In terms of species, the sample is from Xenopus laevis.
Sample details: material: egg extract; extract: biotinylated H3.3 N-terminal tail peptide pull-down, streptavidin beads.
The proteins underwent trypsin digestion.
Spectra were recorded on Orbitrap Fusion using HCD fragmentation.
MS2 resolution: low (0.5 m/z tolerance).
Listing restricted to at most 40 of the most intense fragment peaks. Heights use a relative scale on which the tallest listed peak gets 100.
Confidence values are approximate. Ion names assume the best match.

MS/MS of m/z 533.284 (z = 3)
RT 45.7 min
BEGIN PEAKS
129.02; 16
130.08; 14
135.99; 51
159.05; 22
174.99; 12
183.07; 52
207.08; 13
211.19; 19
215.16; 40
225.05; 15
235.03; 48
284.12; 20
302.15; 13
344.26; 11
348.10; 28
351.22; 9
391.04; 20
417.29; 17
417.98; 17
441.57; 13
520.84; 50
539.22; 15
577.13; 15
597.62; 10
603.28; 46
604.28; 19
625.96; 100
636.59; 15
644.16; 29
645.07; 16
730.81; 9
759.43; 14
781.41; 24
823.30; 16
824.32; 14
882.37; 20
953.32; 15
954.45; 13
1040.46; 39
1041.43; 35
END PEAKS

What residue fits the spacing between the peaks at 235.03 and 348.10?
The residue matching the gap of 113.07 is leucine or isoleucine (L/I), residue mass 113.08.

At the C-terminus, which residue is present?
Arginine, R.

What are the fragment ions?
ion	m/z
y1 +R	174.99
y5	644.16
y6 +H	781.41
y7 +T	882.37
y7^2	441.57
y8 +A	953.32
y9 +S	1040.46
y9^2	520.84
y10^2 +I	577.13
y11^2 +P	625.96
b2 +M[Oxidation]S	235.03
b3 +L	348.10
a2	207.08
y5+i	645.07

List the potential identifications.
M[Oxidation]SLPISATHLEINR [0.99]